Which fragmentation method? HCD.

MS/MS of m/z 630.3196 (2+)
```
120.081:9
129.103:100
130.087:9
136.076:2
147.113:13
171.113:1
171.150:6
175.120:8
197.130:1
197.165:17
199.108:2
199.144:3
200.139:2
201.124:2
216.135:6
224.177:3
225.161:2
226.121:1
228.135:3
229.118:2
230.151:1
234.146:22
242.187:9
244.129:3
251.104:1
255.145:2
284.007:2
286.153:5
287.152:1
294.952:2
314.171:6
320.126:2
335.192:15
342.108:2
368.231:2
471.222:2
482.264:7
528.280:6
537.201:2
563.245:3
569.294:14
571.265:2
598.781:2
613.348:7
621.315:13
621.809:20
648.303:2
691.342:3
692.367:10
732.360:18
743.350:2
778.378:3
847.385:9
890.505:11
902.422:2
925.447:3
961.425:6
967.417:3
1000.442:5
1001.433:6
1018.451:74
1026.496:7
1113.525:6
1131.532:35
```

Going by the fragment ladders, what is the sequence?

The neutral mass is 1258.625 Da for the 2+ precursor at m/z 630.3196.

y series | from C-terminus | start H2O + H+ (19.018):
y1 147.113: +128.095 = K
y2 234.146: +87.033 = S
y3 335.192: +101.046 = T
y4 482.264: +147.072 = F
y5 569.294: +87.030 = S
y6 732.360: +163.066 = Y
y7 847.385: +115.025 = D
y8 961.425: +114.040 = N
y9 1018.451: +57.026 = G
y10 1131.532: +113.081 = L/I
End of the y ladder to MH+: 128.10 = K

b ladder, read from the N-terminal end, beginning with a proton (1.007):
b2 242.187: +241.180 = possibly K + L/I (order not shown)
b? 528.280: +286.093 = residues not identified by this step
b? 691.342: +163.062 = Y
b? 778.378: +87.036 = S
b? 925.447: +147.069 = F
b? 1026.496: +101.049 = T
b? 1113.525: +87.029 = S
From: last b ion; to: whole peptide (MH+ - H2O); difference: 128.10 = K

The matching peptide is KIGNDYSFTSK; 1258.619 Da is its calculated mass. Caveat: nothing in these steps tells L from I.

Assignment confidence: confident, 99%
Fragment annotation: 120.081 is immonium F, 129.103 is y1-H2O, 130.087 is y1-NH3, 136.076 is immonium Y, 147.113 is y1, 171.113 is IG internal, 216.135 is y2-H2O, 224.177 is b2-H2O, 225.161 is b2-NH3, 234.146 is y2, 242.187 is b2, 251.104 is YS internal, 335.192 is y3, 482.264 is y4, 528.280 is b5, 569.294 is y5, 621.315 is parent-H2O++, 621.809 is parent-NH3++, 691.342 is b6, 732.360 is y6, 778.378 is b7, 847.385 is y7, 925.447 is b8, 961.425 is y8, 1000.442 is y9-H2O, 1001.433 is y9-NH3, 1018.451 is y9, 1026.496 is b9, 1113.525 is b10, 1131.532 is y10